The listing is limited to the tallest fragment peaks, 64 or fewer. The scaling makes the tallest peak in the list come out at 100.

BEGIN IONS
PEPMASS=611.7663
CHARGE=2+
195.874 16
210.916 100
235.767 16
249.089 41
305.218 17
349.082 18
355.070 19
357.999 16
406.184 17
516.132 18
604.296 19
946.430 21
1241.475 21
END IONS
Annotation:
a2+	249.089
y5+	604.296
y8+	946.430
Proposed peptide: M(ox)EDQVDENVK (tentative)

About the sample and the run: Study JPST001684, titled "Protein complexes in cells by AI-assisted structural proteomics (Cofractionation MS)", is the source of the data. Organism: Bacillus subtilis subsp. subtilis str. 168. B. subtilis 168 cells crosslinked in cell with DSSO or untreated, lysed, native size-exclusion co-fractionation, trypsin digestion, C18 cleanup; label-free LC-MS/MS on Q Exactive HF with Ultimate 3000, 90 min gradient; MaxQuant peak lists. The protease here was trypsin.